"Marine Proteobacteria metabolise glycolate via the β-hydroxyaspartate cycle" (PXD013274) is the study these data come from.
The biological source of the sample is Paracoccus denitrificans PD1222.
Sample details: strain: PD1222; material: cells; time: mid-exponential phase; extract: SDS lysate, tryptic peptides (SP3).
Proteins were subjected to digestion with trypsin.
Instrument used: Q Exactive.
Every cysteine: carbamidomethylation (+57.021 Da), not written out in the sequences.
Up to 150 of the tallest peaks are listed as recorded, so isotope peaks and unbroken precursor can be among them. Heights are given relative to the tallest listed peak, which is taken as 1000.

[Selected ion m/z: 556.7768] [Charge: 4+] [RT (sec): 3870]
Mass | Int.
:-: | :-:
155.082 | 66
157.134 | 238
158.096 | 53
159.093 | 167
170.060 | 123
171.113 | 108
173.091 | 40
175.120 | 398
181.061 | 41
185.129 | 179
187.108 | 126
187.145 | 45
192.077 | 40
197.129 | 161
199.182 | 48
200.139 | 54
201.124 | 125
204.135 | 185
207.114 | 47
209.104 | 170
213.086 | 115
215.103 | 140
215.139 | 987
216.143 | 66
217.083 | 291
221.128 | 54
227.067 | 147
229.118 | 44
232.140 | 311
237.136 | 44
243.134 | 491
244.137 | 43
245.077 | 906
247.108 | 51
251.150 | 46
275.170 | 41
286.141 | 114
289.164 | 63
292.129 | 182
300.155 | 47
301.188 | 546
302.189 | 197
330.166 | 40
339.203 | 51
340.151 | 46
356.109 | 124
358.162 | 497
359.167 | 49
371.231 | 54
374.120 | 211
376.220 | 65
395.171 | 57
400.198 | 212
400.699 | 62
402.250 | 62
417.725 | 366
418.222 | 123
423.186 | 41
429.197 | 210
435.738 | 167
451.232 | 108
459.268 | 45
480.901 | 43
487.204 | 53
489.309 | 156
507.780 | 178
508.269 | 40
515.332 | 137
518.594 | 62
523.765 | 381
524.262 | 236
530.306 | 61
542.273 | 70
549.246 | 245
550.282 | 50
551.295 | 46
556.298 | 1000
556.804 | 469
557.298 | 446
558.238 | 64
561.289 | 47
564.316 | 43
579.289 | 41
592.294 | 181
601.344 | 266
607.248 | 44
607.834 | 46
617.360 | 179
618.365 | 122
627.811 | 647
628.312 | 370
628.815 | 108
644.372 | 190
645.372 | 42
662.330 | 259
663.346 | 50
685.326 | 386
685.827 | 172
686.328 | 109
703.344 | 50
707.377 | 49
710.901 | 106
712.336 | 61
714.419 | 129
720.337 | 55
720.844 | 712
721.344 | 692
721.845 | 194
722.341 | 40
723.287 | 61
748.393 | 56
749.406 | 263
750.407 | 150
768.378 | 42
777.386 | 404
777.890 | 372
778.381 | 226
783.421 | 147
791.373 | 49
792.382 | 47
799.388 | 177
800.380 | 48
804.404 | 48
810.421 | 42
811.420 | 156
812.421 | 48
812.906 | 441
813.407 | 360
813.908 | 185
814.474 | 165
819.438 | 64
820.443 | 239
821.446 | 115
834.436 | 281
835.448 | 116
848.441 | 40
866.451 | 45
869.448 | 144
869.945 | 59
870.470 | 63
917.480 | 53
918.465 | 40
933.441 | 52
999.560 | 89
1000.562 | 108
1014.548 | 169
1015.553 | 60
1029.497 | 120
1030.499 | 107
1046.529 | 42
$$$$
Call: IEDELALADAHPDGARPFMR [0.99]
Modified residues: none
Molecular formula: C96H150N28O31S
Mass error: +1.7 ppm
Share of listed intensity explained: 45%
Bonds covered: 13 of 19
Neutral mass: 2223.078 Da
Order taken from the database: I1-E2, P12-D13, G14-R16, P17-M19
Fragment annotation: 175.120 y1, 215.139 a2, 216.143 a2 isotope, 243.134 b2, 244.137 b2 isotope, 300.155 LAD internal, 330.166 a3, 340.151 b3-H2O, 356.109 EDE-H2O internal, 358.162 b3, 359.167 b3 isotope, 374.120 EDE internal, 395.171 ADAH internal, 400.198 DGAR internal, 417.725 y7++, 429.197 DELA internal, 480.901 y13+++, 487.204 b4, 518.594 y14+++, 523.765 y9++, 524.262 y9++ isotope, 542.273 y15+++, 550.282 y4, 592.294 y10++, 627.811 y11++, 628.312 y11++ isotope, 628.815 y11++ 2nd isotope, 685.326 y12++, 685.827 y12++ isotope, 686.328 y12++ 2nd isotope, 712.336 y13-NH3++, 720.844 y13++, 721.344 y13++ isotope, 721.845 y13++ 2nd isotope, 722.341 y13++ 3rd isotope, 768.378 y14-H2O++, 777.386 y14++, 777.890 y14++ isotope, 812.906 y15++, 813.407 y15++ isotope, 813.908 y15++ 2nd isotope, 834.436 y7, 869.448 y16++, 869.945 y16++ isotope, 1029.497 y9-NH3, 1030.499 y9-NH3 isotope, 1046.529 y9
Further peaks fit a co-eluting peptide: LDGLIAAGLNR (2+, m/z 556.83): 229.118 b2, 286.141 b3, 289.164 y2, 402.250 y3, 459.268 y4, 530.306 y5, 601.344 y6, 999.560 y10